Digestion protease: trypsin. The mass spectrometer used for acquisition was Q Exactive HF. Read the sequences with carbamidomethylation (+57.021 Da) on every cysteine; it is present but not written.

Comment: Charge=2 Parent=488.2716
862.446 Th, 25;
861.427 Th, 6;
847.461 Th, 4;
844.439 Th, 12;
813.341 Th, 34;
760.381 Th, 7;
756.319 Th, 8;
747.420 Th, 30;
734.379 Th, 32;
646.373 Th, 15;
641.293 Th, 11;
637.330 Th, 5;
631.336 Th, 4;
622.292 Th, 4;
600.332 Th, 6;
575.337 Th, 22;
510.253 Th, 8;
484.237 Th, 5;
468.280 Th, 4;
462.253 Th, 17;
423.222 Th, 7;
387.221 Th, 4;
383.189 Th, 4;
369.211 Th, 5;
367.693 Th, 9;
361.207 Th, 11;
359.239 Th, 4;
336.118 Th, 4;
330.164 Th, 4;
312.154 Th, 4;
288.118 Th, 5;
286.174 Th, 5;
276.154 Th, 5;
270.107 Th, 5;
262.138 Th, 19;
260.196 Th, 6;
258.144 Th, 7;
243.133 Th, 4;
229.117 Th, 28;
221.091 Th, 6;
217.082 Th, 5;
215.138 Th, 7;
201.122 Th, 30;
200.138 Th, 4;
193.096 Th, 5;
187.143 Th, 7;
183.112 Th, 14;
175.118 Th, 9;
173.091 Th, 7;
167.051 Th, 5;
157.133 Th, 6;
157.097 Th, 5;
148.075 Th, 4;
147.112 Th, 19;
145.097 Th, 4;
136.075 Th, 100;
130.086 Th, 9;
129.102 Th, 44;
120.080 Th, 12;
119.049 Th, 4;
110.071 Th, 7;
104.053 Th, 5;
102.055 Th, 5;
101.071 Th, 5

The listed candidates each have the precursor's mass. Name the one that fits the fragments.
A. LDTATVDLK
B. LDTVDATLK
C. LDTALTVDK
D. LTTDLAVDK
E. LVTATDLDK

Chosen: C (LDTALTVDK). A count of matched b and y ions gives 8 for A, 7 for B, 10 for C, 5 for D and 3 for E.

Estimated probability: 99%
Ion assignments: 129.102: y1-H2O; 130.086: y1-NH3; 147.112: y1; 201.122: a2; 229.117: b2; 262.138: y2; 270.107: int DTA-H2O; 286.174: int TAL; 288.118: int DTA; 312.154: b3-H2O; 330.164: b3; 361.207: y3; 383.189: b4-H2O; 387.221: int TALT; 462.253: y4; 575.337: y5; 646.373: y6; 747.420: y7; 844.439: y8-H2O; 862.446: y8